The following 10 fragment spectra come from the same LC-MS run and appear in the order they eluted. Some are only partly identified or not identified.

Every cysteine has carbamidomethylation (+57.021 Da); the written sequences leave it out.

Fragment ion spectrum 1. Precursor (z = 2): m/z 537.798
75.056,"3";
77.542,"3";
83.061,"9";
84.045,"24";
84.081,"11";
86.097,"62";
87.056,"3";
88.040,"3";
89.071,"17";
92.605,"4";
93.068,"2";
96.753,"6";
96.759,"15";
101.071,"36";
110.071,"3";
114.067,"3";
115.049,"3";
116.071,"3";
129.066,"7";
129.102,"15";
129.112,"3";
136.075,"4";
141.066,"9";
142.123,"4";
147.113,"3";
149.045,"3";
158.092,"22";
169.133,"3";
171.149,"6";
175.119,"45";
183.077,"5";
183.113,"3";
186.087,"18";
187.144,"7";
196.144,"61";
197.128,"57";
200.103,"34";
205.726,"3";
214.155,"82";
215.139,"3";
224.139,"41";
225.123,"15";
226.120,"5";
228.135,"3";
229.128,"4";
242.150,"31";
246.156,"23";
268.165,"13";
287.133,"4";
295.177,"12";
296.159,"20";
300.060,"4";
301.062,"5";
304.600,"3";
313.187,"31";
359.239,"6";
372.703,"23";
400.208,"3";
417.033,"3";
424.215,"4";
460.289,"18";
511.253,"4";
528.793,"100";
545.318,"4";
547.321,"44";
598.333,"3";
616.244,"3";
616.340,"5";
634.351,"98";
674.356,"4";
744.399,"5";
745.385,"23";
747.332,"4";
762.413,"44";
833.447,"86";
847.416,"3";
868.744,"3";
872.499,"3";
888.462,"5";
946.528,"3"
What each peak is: none
Shortlist: unidentified
Observed mass: 1073.581 Da

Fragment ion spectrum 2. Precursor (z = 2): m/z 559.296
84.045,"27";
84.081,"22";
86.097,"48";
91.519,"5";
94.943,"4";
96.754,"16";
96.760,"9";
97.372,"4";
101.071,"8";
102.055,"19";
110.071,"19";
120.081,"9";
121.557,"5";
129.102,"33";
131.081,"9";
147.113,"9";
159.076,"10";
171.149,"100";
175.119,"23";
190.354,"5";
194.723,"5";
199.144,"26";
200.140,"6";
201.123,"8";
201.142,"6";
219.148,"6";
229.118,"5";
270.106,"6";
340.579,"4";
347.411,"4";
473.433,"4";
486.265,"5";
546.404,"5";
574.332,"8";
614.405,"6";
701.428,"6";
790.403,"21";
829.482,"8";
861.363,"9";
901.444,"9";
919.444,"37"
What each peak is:
175.119: y1
574.332: y5
790.403: y7
919.444: y8
199.144: b2
486.265: y4-17
171.149: a2
201.123: int VE-28
229.118: int VE
84.045: imm(E-18)
86.097: imm(L/I)
102.055: imm(E)
Shortlist:
1) VVETDANTLR (confidence 80%)
Observed mass: 1116.577 Da

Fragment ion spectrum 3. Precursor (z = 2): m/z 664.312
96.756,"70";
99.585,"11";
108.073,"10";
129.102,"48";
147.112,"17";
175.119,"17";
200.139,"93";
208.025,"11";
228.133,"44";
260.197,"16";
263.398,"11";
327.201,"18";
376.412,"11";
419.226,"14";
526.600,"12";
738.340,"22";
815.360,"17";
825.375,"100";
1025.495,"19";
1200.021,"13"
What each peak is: none
Shortlist: unassigned
Observed mass: 1326.609 Da

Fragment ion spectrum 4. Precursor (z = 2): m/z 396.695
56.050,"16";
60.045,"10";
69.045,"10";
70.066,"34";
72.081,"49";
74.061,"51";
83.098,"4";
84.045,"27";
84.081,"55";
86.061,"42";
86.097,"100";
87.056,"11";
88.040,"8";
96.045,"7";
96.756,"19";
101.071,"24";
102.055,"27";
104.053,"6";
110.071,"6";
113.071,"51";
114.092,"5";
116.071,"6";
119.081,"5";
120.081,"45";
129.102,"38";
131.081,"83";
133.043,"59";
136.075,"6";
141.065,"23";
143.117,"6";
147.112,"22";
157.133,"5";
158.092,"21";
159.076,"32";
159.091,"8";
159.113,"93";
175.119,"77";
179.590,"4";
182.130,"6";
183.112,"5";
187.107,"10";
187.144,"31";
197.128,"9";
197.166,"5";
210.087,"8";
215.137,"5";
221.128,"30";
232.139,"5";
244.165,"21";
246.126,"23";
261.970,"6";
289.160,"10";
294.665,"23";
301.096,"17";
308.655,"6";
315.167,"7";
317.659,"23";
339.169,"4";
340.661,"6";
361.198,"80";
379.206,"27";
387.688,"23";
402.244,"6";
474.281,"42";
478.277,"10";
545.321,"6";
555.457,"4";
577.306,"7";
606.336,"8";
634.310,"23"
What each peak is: none
Shortlist: unassigned
Observed mass: 791.375 Da

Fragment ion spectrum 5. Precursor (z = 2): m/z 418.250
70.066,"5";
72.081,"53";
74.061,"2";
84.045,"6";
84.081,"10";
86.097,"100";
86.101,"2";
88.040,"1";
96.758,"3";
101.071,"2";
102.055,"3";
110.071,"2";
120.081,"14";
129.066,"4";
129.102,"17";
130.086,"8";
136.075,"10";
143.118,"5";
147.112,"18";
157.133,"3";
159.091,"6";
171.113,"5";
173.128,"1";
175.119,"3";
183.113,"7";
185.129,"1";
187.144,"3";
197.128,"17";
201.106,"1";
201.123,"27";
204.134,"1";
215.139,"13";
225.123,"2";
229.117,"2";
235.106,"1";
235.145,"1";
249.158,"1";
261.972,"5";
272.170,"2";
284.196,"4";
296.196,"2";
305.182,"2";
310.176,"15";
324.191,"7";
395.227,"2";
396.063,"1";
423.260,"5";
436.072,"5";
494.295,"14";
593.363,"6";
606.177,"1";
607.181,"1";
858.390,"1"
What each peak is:
147.112: y1
310.176: y2
423.260: y3
494.295: y4
593.363: y5
129.102: y1-18
130.086: y1-17
225.123: b2-18
324.191: b3-18
395.227: b4-18
102.055: a1
215.139: a2
143.118: int VA-28
157.133: int AL-28
171.113: int VA
185.129: int AL
284.196: int IVA
72.081: imm(V)
84.045: imm(E-18)
84.081: imm(K-17)
86.097: imm(L/I)
136.075: imm(Y)
Shortlist:
1) EIVALYK (confidence 90%)
Observed mass: 834.485 Da
Order not shown by the fragments: E1-I2

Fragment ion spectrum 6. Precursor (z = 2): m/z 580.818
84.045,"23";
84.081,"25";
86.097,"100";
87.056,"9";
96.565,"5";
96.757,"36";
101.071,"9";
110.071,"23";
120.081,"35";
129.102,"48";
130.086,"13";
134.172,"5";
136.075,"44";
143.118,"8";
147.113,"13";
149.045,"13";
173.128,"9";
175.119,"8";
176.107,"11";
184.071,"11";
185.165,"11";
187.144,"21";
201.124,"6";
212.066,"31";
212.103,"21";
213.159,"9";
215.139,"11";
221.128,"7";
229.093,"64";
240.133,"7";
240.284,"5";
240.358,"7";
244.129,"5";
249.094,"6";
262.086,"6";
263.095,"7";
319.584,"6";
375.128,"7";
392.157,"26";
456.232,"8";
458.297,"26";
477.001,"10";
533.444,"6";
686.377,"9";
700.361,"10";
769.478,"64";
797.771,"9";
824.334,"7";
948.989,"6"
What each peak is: none
Shortlist: unassigned
Observed mass: 1159.621 Da

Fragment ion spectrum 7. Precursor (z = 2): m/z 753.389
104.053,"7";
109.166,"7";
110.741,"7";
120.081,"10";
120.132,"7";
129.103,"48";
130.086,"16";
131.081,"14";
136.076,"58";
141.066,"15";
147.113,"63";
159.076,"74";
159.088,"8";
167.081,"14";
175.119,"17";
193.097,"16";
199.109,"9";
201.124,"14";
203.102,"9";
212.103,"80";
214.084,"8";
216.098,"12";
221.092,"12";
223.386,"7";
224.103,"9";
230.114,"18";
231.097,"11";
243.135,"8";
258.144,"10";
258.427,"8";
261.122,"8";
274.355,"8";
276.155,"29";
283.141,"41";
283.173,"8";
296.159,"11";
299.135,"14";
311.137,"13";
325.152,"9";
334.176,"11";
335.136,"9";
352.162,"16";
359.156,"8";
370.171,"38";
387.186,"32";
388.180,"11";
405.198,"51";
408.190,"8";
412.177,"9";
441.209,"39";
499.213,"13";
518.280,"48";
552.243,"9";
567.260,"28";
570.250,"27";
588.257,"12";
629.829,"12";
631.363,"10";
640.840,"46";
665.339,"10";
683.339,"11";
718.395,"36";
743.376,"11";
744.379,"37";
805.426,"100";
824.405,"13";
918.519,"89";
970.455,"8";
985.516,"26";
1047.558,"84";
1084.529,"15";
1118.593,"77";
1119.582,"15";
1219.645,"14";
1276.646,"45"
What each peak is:
147.113: y1
276.155: y2
405.198: y3
518.280: y4
1119.582: y9
258.144: b2
387.186: b3
129.103: y1-18
130.086: y1-17
744.379: precursor-18^2
104.053: imm(M)
Shortlist:
1) EKENRLM[+15.9949]AIEEK (confidence 50%)
Observed mass: 1504.763 Da

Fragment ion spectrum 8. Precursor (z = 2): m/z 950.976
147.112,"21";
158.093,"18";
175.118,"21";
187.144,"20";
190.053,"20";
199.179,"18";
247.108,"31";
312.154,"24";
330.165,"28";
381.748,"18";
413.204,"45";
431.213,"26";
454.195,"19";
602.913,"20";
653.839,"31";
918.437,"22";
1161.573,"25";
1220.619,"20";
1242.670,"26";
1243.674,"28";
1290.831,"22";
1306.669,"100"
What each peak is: none
Shortlist: no confident match
Observed mass: 1899.937 Da

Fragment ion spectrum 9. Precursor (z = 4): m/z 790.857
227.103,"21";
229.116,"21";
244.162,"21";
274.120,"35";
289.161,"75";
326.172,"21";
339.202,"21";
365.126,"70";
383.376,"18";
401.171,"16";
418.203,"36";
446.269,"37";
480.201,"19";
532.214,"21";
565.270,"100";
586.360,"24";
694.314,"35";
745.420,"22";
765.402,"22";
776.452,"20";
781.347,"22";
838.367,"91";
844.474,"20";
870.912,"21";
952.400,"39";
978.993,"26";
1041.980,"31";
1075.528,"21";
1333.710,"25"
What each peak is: none
Shortlist: unidentified
Observed mass: 3159.399 Da

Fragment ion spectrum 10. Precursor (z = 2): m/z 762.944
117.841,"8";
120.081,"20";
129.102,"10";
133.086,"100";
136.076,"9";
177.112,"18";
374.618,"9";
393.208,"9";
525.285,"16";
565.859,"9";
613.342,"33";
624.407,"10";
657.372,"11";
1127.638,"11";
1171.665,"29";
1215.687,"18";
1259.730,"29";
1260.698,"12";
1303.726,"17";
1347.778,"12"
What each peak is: none
Shortlist: none found
Observed mass: 1523.873 Da

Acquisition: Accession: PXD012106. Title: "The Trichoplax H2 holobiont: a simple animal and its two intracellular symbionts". Sample origin: Trichoplax sp. H2. Sample details: material: whole animals. The enzyme used for digestion was trypsin. Run on Q Exactive, fragmented with HCD.